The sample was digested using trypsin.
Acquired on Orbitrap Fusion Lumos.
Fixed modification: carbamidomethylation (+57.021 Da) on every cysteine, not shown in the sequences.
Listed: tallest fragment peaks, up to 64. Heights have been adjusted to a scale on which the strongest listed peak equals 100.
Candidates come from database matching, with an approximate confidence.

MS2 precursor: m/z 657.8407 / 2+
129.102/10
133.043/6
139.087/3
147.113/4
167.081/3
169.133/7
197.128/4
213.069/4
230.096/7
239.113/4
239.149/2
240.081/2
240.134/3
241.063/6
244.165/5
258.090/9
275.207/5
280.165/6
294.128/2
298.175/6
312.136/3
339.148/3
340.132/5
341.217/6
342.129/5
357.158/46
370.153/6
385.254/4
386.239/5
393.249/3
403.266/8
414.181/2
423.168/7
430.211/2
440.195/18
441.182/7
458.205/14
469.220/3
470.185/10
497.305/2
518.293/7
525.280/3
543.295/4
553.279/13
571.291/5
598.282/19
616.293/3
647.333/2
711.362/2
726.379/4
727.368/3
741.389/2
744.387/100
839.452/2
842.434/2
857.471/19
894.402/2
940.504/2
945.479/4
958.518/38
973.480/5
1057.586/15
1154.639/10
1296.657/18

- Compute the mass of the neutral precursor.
  1313.667 Da, i.e. (m/z − 1.00728) × 2.

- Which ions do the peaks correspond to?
  129.102 (y1-H2O), 133.043 (a1), 147.113 (y1), 169.133 (internal PV-CO), 197.128 (internal PV), 230.096 (a2), 240.081 (b2-H2O), 258.090 (b2), 275.207 (y2), 280.165 (internal PVT-H2O), 298.175 (internal PVT), 339.148 (b3-H2O), 342.129 (internal PED), 357.158 (b3), 385.254 (y3-H2O), 386.239 (y3-NH3), 403.266 (y3), 430.211 (a4), 440.195 (b4-H2O), 458.205 (b4), 470.185 (internal PEDQ), 518.293 (y4), 543.295 (a5), 553.279 (b5-H2O), 571.291 (b5), 598.282 (internal PEDQK), 647.333 (y5), 726.379 (y6-H2O), 727.368 (y6-NH3), 744.387 (y6), 839.452 (y7-H2O), 857.471 (y7), 894.402 (b8-H2O), 940.504 (y8-H2O), 958.518 (y8), 1057.586 (y9), 1154.639 (y10)

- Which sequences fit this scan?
  CPVTIPEDQKK (99%)

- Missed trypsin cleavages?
  Missed cleavages: 1; C-terminal to K10.

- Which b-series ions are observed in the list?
  b2, b3, b4 and b5.

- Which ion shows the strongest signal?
  m/z 744.387 represents y6, namely the last 6 residues (PEDQKK), charge 1+.

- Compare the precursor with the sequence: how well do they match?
  The calculated value is m/z 657.8397, and the resulting error is +1.5 ppm.